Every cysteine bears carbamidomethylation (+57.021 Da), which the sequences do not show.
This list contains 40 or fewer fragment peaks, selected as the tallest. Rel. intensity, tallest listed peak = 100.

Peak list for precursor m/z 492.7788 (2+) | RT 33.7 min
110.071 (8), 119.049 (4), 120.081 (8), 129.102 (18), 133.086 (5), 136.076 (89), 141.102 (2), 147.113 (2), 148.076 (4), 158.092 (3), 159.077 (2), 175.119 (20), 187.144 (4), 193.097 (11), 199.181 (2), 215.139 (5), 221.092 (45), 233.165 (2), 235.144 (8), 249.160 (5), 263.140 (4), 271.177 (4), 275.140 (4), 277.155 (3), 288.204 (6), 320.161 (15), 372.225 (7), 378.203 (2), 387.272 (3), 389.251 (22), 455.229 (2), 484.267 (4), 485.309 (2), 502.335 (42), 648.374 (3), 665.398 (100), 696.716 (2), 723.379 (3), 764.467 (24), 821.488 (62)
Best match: YGVYITLR, 99%
Elemental formula: C47H73N11O12
Precursor error: -1.0 ppm
Explained intensity: 87%
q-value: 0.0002
Source protein: Protein bicaudal C (BicC, Q24009)
Location: 421-428
Residues the ladder does not order: none
Assigned peaks: 175.119 = y1 +R, 288.204 = y2 +L, 389.251 = y3 +T, 502.335 = y4 +I, 665.398 = y5 +Y, 764.467 = y6 +V, 821.488 = y7 +G, 221.092 = b2 +YG, 320.161 = b3 +V, 158.092 = y1-NH3, 271.177 = y2-NH3, 372.225 = y3-NH3, 485.309 = y4-NH3, 648.374 = y5-NH3, 193.097 = a2, 484.267 = prec-NH3++, 187.144 = internal-IT-CO, 215.139 = internal-IT, 235.144 = internal-VY-CO, 249.160 = internal-YI-CO, 263.140 = internal-VY, 277.155 = internal-YI, 378.203 = internal-YIT, 136.076 = immonium Y

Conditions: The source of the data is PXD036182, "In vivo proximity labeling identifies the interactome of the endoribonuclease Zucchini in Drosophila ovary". The sample under study is from Drosophila melanogaster. The sample: material: ovary; genotype: transgenic Zucchini-TurboID; treatment: bait: Zucchini-TurboID; extract: streptavidin-enriched biotinylated peptides. Protease for the digest: trypsin. The instrument in this experiment was Orbitrap Eclipse; ions were fragmented by HCD.